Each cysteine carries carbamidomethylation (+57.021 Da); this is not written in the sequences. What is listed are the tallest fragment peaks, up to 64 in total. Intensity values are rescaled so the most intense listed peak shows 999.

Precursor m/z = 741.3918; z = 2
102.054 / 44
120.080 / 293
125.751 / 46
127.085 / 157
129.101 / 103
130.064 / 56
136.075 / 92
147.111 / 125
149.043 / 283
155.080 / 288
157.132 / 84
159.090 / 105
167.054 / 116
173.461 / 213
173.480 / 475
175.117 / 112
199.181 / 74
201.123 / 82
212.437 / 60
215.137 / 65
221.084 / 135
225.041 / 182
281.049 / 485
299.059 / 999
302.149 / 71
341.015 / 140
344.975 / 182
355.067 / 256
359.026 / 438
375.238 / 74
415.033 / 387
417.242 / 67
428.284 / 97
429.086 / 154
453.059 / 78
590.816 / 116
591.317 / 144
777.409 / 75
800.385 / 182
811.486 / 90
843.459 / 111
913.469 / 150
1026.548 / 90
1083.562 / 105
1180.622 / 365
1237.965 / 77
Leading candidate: GPFPGILDTYVFR
Match probability: 99%
Modifications: none | Elemental formula: C72H104N16O18 | Precursor mass error: -1.6 ppm | Intensity explained: 25% | Measured neutral mass: 1480.769 Da | Residues the ladder does not order: G1-P2, P4-G5, D8-F12
Peak assignments:
102.054 / 44 (unassigned)
120.080 / 293 (Imm-F)
125.751 / 46 (unassigned)
127.085 / 157 (a2)
129.101 / 103 (unassigned)
130.064 / 56 (unassigned)
136.075 / 92 (Imm-Y)
147.111 / 125 (unassigned)
149.043 / 283 (unassigned)
155.080 / 288 (b2)
157.132 / 84 (unassigned)
159.090 / 105 (unassigned)
167.054 / 116 (unassigned)
173.461 / 213 (unassigned)
173.480 / 475 (unassigned)
175.117 / 112 (y1)
199.181 / 74 (unassigned)
201.123 / 82 (unassigned)
212.437 / 60 (unassigned)
215.137 / 65 (unassigned)
221.084 / 135 (unassigned)
225.041 / 182 (unassigned)
281.049 / 485 (unassigned)
299.059 / 999 (unassigned)
302.149 / 71 (b3)
341.015 / 140 (unassigned)
344.975 / 182 (unassigned)
355.067 / 256 (unassigned)
359.026 / 438 (unassigned)
375.238 / 74 (unassigned)
415.033 / 387 (unassigned)
417.242 / 67 (unassigned)
428.284 / 97 (unassigned)
429.086 / 154 (unassigned)
453.059 / 78 (unassigned)
590.816 / 116 (y10 2+)
591.317 / 144 (y10 2+ iso1)
777.409 / 75 (unassigned)
800.385 / 182 (y6)
811.486 / 90 (unassigned)
843.459 / 111 (unassigned)
913.469 / 150 (y7)
1026.548 / 90 (y8)
1083.562 / 105 (unassigned)
1180.622 / 365 (y10)
1237.965 / 77 (unassigned)

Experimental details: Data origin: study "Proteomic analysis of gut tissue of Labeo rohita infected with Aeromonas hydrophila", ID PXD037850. Species sampled: Labeo rohita. The sample: material: intestine tissue; treatment: vehicle (PBS injection); time: 48 hours post infection. Digest: trypsin. Instrument: Orbitrap Fusion (fragmentation by HCD).